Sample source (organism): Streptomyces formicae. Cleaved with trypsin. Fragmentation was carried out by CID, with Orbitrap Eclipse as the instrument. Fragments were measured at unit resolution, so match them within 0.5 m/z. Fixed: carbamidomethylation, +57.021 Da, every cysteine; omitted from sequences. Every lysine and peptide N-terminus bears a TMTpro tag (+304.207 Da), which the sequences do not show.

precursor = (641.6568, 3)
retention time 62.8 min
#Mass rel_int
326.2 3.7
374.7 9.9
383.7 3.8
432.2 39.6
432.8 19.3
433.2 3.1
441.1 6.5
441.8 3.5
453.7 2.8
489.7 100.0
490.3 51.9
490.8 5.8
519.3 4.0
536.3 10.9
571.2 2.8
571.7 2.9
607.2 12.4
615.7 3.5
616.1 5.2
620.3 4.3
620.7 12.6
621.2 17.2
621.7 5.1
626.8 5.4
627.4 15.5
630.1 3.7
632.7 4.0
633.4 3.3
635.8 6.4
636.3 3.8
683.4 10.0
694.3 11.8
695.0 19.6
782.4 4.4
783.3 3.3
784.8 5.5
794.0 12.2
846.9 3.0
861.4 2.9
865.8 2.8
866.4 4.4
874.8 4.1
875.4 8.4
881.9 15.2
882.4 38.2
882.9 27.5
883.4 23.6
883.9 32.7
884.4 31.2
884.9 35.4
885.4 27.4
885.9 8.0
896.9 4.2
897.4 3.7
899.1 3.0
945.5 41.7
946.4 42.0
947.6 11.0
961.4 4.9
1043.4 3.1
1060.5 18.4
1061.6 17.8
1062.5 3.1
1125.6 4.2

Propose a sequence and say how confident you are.
ATRDDDYVFPTYR (prob. 99%)

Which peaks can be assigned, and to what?
y4 at 536.3, y5 +F at 683.4, y6 +V at 782.4, y7 +Y at 945.5, y8 +D at 1060.5, b3 +ATR at 633.4, b4++ +D at 374.7, b5++ +D at 432.2, b6++ +D at 489.7, b7++ +Y at 571.2, b8++ +V at 621.2, b9++ +F at 694.3, b12++ +PTY at 874.8, y4-NH3 at 519.3

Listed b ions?
b3, b4, b5, b6, b7, b8, b9 and b12.